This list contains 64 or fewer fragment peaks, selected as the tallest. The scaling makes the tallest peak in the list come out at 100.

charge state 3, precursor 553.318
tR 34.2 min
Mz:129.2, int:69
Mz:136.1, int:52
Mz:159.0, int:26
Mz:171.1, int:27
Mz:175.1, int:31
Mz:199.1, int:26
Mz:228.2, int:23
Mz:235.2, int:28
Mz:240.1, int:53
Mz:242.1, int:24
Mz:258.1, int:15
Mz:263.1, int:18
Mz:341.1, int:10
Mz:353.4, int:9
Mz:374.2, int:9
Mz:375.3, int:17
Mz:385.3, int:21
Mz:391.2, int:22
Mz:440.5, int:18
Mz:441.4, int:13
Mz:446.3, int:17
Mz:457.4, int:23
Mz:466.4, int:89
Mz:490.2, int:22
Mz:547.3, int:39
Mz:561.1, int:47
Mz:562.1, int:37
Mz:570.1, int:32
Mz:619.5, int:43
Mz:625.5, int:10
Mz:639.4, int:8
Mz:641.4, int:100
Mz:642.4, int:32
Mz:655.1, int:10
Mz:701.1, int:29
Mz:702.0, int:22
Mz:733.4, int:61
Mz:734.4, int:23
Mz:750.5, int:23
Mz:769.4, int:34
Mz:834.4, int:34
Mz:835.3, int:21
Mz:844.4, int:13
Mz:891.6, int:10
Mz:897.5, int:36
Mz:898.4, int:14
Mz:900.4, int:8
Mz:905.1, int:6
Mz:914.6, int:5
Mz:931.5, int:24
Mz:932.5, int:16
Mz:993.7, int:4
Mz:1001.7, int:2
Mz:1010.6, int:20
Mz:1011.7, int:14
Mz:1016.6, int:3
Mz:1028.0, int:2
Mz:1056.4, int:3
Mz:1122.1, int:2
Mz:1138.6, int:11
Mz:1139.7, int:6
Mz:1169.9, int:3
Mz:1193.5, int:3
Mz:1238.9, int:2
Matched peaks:
ion	m/z
y(1) +R	175.1
y(6)	641.4
y(7) +K	769.4
y(7)^2	385.3
y(8) +Q	897.5
y(9) +L	1010.6
y(10) +Q	1138.6
y(10)^2	570.1
y(11)^2 +V	619.5
y(12)^2 +Y	701.1
y(13)^2 +V	750.5
b(2) +AS	159.0
b(3) +V	258.1
y(3)-H2O	341.1
y(9)-NH3	993.7
b(3)-H2O	240.1
parent-H2O^3	547.3
imm. Y	136.1
y(6)+i	642.4
y(8)+i	898.4
y(9)+i	1011.7
y(10)+i	1139.7
Top hit: ASVYVQLQKPNAAIR
Chance of being right: 99%
Alternative assignments: none in contention
Modified residues: none | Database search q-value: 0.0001 | Order taken from the database: A1-S2, P10-I14

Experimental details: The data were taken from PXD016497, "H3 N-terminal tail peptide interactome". The biological material was derived from Xenopus laevis. The sample: material: egg extract; extract: biotinylated H3.3 N-terminal tail peptide pull-down, streptavidin beads. Digestion protease: trypsin. Instrument = Orbitrap Fusion; fragmentation = HCD. Fragments were measured at unit resolution, so match them within 0.5 m/z.